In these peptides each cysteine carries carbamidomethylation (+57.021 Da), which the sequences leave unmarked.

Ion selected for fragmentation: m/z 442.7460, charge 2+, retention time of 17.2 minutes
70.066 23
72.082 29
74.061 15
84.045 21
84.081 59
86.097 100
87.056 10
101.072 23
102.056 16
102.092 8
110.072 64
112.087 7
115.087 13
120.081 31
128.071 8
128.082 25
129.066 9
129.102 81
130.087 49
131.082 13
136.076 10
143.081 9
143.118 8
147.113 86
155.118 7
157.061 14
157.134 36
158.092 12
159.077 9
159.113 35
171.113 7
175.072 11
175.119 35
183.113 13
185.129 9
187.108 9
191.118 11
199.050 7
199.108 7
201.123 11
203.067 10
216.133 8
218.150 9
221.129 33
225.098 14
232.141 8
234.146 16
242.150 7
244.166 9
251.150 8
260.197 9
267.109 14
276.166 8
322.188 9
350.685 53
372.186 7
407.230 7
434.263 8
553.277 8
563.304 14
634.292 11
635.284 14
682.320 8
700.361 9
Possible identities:
1) ALHESLSK - 0.99
Modified residues: none
Formula: C38H65N11O13
Calculated monoisotopic mass: 883.4763 Da
Intensity explained: 52%
Protein's organism: Caenorhabditis elegans
Order not shown by the fragments: S5-L6
Ion assignments:
- immonium E-H2O, 84.045
- immonium K-NH3, 84.081
- immonium L/I, 86.097
- immonium E, 102.056
- immonium H, 110.072
- y1-H2O, 129.102
- y1-NH3, 130.087
- y1, 147.113
- a2, 157.134
- b2, 185.129
- y2-H2O, 216.133
- y2, 234.146
- b3, 322.188
- y6^2+, 350.685
- y7^2+, 407.230
- y4, 434.263
- y5, 563.304
- y6, 700.361

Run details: Species in the dataset: Caenorhabditis elegans and Homo sapiens. Digestion: trypsin. Measured on Q Exactive HF (HCD).